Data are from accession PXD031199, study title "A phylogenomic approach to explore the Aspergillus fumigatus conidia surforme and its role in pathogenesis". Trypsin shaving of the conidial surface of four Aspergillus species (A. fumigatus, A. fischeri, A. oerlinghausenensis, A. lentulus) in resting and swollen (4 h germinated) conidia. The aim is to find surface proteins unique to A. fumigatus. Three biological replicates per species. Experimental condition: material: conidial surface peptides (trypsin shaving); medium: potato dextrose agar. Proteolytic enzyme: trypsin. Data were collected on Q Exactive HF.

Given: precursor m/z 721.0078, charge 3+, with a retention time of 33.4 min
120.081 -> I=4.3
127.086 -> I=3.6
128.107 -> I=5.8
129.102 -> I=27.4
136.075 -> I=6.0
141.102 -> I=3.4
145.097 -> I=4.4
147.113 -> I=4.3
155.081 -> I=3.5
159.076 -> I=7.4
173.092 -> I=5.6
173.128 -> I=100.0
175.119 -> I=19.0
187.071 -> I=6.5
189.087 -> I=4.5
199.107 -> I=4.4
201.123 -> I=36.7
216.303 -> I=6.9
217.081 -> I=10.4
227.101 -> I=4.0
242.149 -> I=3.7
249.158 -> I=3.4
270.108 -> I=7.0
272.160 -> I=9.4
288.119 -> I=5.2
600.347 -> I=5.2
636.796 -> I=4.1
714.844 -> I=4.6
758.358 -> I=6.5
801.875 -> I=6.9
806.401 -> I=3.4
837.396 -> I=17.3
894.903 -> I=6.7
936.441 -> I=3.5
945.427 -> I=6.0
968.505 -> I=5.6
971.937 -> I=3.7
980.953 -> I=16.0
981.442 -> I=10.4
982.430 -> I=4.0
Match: SIATDASSGVHAEESAESTRR (confidence 99%)
Theoretical neutral mass: 2160.0043 Da; Intensity explained: 74%; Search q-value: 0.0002; Protein: Protein phosphatase 2C homolog C10F6.17c (ALT_8436, A0AAN4PQW2); Observed mass: 2160.002 Da; Stretches of unproven order: S1-I2, G9-V10, H11-E14, S15-R20
Peak assignments:
120.081 -> I=4.3 [n/a]
127.086 -> I=3.6 [n/a]
128.107 -> I=5.8 [n/a]
129.102 -> I=27.4 [n/a]
136.075 -> I=6.0 [n/a]
141.102 -> I=3.4 [n/a]
145.097 -> I=4.4 [internal-AT-CO]
147.113 -> I=4.3 [n/a]
155.081 -> I=3.5 [internal-AT-H2O]
159.076 -> I=7.4 [internal-AS]
173.092 -> I=5.6 [internal-AT]
173.128 -> I=100.0 [a2]
175.119 -> I=19.0 [y1]
187.071 -> I=6.5 [internal-DA]
189.087 -> I=4.5 [internal-ST]
199.107 -> I=4.4 [n/a]
201.123 -> I=36.7 [b2]
216.303 -> I=6.9 [n/a]
217.081 -> I=10.4 [internal-TD]
227.101 -> I=4.0 [n/a]
242.149 -> I=3.7 [n/a]
249.158 -> I=3.4 [n/a]
270.108 -> I=7.0 [internal-ATD-H2O]
272.160 -> I=9.4 [b3]
288.119 -> I=5.2 [internal-ATD]
600.347 -> I=5.2 [n/a]
636.796 -> I=4.1 [y11²⁺]
714.844 -> I=4.6 [y13²⁺]
758.358 -> I=6.5 [y14²⁺]
801.875 -> I=6.9 [y15²⁺]
806.401 -> I=3.4 [y7]
837.396 -> I=17.3 [y16²⁺]
894.903 -> I=6.7 [y17²⁺]
936.441 -> I=3.5 [n/a]
945.427 -> I=6.0 [y18²⁺]
968.505 -> I=5.6 [n/a]
971.937 -> I=3.7 [y19-H2O²⁺]
980.953 -> I=16.0 [y19²⁺]
981.442 -> I=10.4 [n/a]
982.430 -> I=4.0 [n/a]